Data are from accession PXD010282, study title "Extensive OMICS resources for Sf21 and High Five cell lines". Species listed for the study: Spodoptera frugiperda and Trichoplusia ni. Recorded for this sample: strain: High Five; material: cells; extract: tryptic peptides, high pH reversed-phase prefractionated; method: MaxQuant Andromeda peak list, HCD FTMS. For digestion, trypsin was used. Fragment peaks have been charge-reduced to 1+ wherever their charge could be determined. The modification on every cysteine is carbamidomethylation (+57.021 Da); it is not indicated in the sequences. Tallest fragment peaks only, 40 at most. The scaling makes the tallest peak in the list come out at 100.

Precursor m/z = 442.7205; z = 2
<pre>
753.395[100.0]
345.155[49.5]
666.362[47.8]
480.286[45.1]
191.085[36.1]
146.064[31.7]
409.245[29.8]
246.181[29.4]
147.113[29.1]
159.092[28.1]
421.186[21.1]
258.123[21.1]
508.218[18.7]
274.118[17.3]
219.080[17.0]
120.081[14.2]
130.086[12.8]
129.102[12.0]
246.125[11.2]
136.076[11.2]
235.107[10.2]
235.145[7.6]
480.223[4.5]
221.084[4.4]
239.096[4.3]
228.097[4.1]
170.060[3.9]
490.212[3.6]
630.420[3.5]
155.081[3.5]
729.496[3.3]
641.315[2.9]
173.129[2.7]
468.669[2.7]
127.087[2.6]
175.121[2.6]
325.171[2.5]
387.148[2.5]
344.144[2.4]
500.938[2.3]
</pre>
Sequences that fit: {"MSWAYVK": "confident"}
Modifications: none
Monoisotopic mass: 883.4262 Da
Error: +0.3 ppm
Bond coverage: 6 of 6
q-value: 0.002
From protein: Probable isoaspartyl peptidase/L-asparaginase GA20639 isoform X1 (LOC113491893, A0A7E5V9E1)
Neutral mass: 883.426 Da
Fragment matches:
753.395	y6
345.155	int SWA
666.362	y5
480.286	y4
191.085	a2
409.245	y3
246.181	y2
147.113	y1
159.092	imm W
421.186	int WAY
258.123	int WA
508.218	int SWAY
274.118	int SW
219.080	b2
130.086	y1-NH3
129.102	y1-H2O
246.125	int SW-CO
136.076	imm Y
235.107	int AY
325.171	y5-NH3^2+
387.148	b3-H2O